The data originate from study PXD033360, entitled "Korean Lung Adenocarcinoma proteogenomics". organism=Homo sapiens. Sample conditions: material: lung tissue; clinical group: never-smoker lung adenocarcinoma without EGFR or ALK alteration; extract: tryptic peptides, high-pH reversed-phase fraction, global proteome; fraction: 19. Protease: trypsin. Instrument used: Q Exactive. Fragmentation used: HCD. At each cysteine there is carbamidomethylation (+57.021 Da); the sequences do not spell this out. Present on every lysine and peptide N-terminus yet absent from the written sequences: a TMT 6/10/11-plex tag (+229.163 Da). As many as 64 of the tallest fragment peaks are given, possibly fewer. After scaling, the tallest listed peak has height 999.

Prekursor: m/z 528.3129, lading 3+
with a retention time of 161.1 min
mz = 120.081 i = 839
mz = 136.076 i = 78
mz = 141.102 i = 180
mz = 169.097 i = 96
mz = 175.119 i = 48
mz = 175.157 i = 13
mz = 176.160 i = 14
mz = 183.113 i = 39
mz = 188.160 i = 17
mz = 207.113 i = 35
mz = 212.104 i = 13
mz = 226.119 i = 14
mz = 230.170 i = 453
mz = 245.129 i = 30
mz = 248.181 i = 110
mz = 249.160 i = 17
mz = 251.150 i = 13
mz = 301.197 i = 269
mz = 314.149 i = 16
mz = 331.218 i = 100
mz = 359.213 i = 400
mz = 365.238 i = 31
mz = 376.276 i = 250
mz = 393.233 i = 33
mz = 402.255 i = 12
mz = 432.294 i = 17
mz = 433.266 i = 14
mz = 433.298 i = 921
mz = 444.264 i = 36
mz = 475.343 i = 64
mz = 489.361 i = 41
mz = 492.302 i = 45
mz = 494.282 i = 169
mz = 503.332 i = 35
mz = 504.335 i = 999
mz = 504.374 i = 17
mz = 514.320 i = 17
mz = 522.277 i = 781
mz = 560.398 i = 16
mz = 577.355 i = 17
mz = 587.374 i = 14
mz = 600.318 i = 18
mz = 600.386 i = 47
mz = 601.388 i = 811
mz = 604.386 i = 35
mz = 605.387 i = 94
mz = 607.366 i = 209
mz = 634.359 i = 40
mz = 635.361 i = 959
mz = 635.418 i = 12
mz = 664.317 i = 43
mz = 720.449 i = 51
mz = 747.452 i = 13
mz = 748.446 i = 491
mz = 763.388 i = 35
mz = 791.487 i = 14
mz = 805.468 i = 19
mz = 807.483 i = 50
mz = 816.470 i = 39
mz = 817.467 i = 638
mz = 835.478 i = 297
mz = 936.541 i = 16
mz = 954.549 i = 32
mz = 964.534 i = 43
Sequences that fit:
1. EYLLSFPAGK (prob. 0.99)
Modifications: only the fixed ones | Formula: C70[13C]8H121N13[15N]2O19 | Calculated mass: 1581.9172 Da | Bonds covered: 9 of 9 | From protein: Vam6/Vps39-like protein (VPS39, Q96JC1) | Residues: 636-645 | Species: Homo sapiens | Neutral mass: 1581.917 Da
Annotation:
mz = 120.081 i = 839 annotation = immonium F
mz = 136.076 i = 78 annotation = immonium Y
mz = 141.102 i = 180 annotation = internal-PA-CO
mz = 169.097 i = 96 annotation = internal-PA
mz = 175.119 i = 48 annotation = unassigned
mz = 175.157 i = 13 annotation = unassigned
mz = 176.160 i = 14 annotation = unassigned
mz = 183.113 i = 39 annotation = unassigned
mz = 188.160 i = 17 annotation = unassigned
mz = 207.113 i = 35 annotation = unassigned
mz = 212.104 i = 13 annotation = unassigned
mz = 226.119 i = 14 annotation = internal-PAG
mz = 230.170 i = 453 annotation = whole tag
mz = 245.129 i = 30 annotation = internal-FP
mz = 248.181 i = 110 annotation = unassigned
mz = 249.160 i = 17 annotation = unassigned
mz = 251.150 i = 13 annotation = unassigned
mz = 301.197 i = 269 annotation = y4(2+)
mz = 314.149 i = 16 annotation = unassigned
mz = 331.218 i = 100 annotation = a1
mz = 359.213 i = 400 annotation = b1
mz = 365.238 i = 31 annotation = unassigned
mz = 376.276 i = 250 annotation = y1
mz = 393.233 i = 33 annotation = unassigned
mz = 402.255 i = 12 annotation = unassigned
mz = 432.294 i = 17 annotation = unassigned
mz = 433.266 i = 14 annotation = unassigned
mz = 433.298 i = 921 annotation = y2
mz = 444.264 i = 36 annotation = unassigned
mz = 475.343 i = 64 annotation = unassigned
mz = 489.361 i = 41 annotation = unassigned
mz = 492.302 i = 45 annotation = unassigned
mz = 494.282 i = 169 annotation = a2
mz = 503.332 i = 35 annotation = unassigned
mz = 504.335 i = 999 annotation = y3
mz = 504.374 i = 17 annotation = unassigned
mz = 514.320 i = 17 annotation = unassigned
mz = 522.277 i = 781 annotation = b2
mz = 560.398 i = 16 annotation = unassigned
mz = 577.355 i = 17 annotation = unassigned
mz = 587.374 i = 14 annotation = unassigned
mz = 600.318 i = 18 annotation = unassigned
mz = 600.386 i = 47 annotation = unassigned
mz = 601.388 i = 811 annotation = y4
mz = 604.386 i = 35 annotation = unassigned
mz = 605.387 i = 94 annotation = unassigned
mz = 607.366 i = 209 annotation = a3
mz = 634.359 i = 40 annotation = unassigned
mz = 635.361 i = 959 annotation = b3
mz = 635.418 i = 12 annotation = unassigned
mz = 664.317 i = 43 annotation = unassigned
mz = 720.449 i = 51 annotation = a4
mz = 747.452 i = 13 annotation = unassigned
mz = 748.446 i = 491 annotation = b4
mz = 763.388 i = 35 annotation = unassigned
mz = 791.487 i = 14 annotation = unassigned
mz = 805.468 i = 19 annotation = unassigned
mz = 807.483 i = 50 annotation = a5
mz = 816.470 i = 39 annotation = unassigned
mz = 817.467 i = 638 annotation = b5-H2O
mz = 835.478 i = 297 annotation = b5
mz = 936.541 i = 16 annotation = unassigned
mz = 954.549 i = 32 annotation = unassigned
mz = 964.534 i = 43 annotation = b6-H2O